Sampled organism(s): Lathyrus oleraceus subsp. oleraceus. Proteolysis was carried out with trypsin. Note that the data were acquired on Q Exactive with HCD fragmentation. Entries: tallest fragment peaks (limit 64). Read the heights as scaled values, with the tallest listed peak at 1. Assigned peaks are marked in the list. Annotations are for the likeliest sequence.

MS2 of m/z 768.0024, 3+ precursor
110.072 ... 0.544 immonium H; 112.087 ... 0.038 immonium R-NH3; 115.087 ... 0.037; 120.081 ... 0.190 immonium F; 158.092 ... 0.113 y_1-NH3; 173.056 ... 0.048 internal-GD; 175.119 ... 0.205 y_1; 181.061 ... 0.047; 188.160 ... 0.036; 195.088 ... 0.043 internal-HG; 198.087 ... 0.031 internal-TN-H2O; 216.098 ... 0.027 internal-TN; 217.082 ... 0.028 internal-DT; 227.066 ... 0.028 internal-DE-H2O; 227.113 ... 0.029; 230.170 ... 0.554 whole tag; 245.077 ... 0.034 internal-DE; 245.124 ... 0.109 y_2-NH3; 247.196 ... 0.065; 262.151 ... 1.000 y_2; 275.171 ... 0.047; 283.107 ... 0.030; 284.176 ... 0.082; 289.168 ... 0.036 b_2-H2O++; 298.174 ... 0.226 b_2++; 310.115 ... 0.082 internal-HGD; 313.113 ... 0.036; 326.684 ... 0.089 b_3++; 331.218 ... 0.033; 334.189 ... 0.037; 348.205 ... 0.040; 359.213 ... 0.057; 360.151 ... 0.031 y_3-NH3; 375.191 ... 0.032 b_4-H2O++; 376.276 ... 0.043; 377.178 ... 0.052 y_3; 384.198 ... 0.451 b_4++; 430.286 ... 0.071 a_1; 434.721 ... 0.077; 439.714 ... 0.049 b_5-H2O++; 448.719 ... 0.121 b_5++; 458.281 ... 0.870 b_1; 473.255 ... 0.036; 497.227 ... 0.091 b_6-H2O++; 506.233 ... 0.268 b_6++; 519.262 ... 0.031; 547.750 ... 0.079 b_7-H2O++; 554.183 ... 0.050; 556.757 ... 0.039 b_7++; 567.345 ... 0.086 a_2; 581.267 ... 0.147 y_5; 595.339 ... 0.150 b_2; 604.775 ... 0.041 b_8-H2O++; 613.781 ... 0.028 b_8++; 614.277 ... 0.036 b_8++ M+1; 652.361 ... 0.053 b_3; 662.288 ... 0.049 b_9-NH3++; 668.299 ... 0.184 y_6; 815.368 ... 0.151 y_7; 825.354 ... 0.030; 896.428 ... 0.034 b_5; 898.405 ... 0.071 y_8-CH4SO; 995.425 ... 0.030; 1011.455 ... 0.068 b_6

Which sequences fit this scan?
(tmt)-K(succ)HGDEDTNNM(ox)FSGFDSR (confidence 90%)

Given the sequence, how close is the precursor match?
From the calculated m/z, 768.0008, an error of +2.0 ppm follows.

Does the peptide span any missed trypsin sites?
There are none.

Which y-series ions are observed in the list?
y1, y2, y3, y5, y6 and y7.

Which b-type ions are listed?
b1, b2, b3, b4, b5, b6, b7 and b8.